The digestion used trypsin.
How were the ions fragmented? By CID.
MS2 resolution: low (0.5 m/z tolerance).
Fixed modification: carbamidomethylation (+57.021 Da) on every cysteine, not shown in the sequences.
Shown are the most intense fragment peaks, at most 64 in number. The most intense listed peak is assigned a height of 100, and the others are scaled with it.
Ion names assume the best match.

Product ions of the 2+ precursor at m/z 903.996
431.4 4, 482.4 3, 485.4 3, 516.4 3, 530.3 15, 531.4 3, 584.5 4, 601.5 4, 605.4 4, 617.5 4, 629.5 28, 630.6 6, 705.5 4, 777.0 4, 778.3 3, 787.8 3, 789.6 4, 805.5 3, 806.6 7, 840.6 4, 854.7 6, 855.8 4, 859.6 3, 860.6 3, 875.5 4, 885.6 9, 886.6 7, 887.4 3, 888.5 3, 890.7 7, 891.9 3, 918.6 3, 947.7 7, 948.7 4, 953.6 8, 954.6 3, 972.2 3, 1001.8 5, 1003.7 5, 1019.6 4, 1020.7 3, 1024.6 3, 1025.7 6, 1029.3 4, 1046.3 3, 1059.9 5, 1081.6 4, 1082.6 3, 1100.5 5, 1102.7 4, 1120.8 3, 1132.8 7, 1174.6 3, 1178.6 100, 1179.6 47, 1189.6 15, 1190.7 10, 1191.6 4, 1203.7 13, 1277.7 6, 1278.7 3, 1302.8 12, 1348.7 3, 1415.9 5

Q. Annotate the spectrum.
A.
mz,ion
705.5,y6
806.6,y7
953.6,y8
1024.6,y9
1081.6,y10
1178.6,y11
1277.7,y12
1348.7,y13
530.3,b5
629.5,b6
1001.8,b10
1102.7,b11
431.4,a4
601.5,a6
531.4,b5 M+1
630.6,b6 M+1
954.6,y8 M+1
1082.6,y10 M+1
1179.6,y11 M+1
1278.7,y12 M+1

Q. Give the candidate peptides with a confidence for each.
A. VVLFAVPGAFTPTCSLK
How sure: 99%